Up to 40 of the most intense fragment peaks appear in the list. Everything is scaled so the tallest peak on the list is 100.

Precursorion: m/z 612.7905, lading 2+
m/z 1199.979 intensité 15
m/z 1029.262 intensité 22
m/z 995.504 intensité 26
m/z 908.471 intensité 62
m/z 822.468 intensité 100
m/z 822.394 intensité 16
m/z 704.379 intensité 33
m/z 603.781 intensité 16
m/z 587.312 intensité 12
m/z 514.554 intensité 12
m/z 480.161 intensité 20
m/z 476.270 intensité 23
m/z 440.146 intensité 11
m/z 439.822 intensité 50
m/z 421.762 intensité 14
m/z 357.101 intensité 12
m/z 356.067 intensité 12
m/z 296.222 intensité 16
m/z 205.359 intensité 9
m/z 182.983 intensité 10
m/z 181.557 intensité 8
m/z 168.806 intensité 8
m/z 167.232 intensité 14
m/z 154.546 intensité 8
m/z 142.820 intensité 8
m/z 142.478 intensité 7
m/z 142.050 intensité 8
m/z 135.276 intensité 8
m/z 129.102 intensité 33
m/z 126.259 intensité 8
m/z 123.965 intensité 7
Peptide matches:
1) DNSGFVESLEK (prob. 0.90)
Modifications: none
Monoisotopic mass: 1223.5670 Da
Precursor mass error: -0.4 ppm
Explained intensity: 36%
Backbone bonds with an ion: 4 of 10
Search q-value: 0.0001
Order not fixed by the main ion series: D1-N2, G4-F5, V6-E7, S8-K11
Labelled peaks: y1-H2O = 129.102, b4-NH3 = 357.101, y4 = 476.270, y5-H2O = 587.312, precursor-H2O++ = 603.781, y6 = 704.379, y8 = 908.471, y9 = 995.504

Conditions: The material is from Arabidopsis thaliana. Recorded for this sample: strain: Col-0; extract: anti-YFP co-immunoprecipitate. Cleaved with trypsin. The mass spectrometer was Q Exactive. Fragment peaks have been charge-reduced to 1+ wherever their charge could be determined.